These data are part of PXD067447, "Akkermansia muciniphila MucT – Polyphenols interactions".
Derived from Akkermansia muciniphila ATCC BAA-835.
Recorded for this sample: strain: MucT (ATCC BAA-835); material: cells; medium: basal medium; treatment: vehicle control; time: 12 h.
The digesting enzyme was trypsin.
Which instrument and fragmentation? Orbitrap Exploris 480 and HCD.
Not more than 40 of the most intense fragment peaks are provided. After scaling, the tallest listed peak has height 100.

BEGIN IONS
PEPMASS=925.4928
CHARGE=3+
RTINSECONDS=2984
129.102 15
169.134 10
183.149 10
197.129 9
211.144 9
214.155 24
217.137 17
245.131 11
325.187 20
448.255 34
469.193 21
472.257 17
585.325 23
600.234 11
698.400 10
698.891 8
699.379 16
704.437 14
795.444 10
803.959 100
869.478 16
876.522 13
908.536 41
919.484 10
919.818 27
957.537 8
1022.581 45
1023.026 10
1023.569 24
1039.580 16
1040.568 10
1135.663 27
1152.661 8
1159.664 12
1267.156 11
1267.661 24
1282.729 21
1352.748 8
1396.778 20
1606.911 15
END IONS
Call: QIEDMLMAAYKKAELYTAPTFLVK
Assignment confidence: 90%
Molecular formula: C128H204N28O36S2; Monoisotopic mass: 2773.4434 Da; Cleavages seen: 7 of 23; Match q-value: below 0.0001; Species: Akkermansia muciniphila; Observed mass: 2773.457 Da
Fragment ions:
- 129.10: y1-H2O
- 214.16: a2
- 469.19: b4-NH3
- 600.23: b5-NH3
- 704.44: y6
- 876.52: y8
- 919.48: precursor-H2O(3+)
- 919.82: precursor-NH3(3+)
- 957.54: y17(2+)
- 1039.58: y9
- 1152.66: y10
- 1267.16: y22(2+)
- 1267.66: y22(2+) isotope
- 1352.75: y12
Another precursor seems to contribute: IMPLNFINPILHPFGK, charge 2, m/z 926.03; its peaks: b2 245.13, y4 448.26, y6 698.40, y8 908.54, y9 1022.58, y10 1135.66, y11 1282.73, y12 1396.78, y14 1606.91